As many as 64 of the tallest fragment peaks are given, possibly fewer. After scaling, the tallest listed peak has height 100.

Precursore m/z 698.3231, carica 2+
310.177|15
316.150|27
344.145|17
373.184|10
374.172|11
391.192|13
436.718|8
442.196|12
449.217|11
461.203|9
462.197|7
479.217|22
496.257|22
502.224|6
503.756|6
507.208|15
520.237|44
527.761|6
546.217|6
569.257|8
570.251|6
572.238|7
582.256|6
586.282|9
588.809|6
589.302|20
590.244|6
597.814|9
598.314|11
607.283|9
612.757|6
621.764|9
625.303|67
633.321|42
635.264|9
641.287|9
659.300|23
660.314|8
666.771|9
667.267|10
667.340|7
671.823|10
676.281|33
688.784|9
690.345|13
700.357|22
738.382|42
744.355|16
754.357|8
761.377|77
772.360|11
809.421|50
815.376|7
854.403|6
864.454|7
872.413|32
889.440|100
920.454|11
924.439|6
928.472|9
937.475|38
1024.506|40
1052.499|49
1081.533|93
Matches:
1) N[Deamidated]DIYQQLESER: 50%
2) N[Deamidated]DLYQQLESER: 50%
The I/L forms fit the peaks equally well.
Measured neutral mass: 1394.632 Da
Peak annotations (best match): 889.44 y_7, 761.38 y_6, 1052.50 y_8, 520.24 y_4, 633.32 y_5, 872.41 y_7-NH3, 316.15 a_3, 344.15 b_3, 744.36 y_6-NH3, 507.21 b_4, 391.19 y_3, 374.17 y_3-NH3, 373.18 y_3-H2O, 635.26 b_5, 502.22 y_4-H2O

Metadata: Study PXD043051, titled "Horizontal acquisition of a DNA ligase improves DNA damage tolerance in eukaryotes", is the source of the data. Origin (species): Adineta vaga. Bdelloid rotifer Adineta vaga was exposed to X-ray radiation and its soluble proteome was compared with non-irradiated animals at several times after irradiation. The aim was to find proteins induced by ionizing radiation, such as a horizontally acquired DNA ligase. Sample details: material: whole animal soluble protein extract. Enzymatic digestion was performed using trypsin. Run on timsTOF Pro.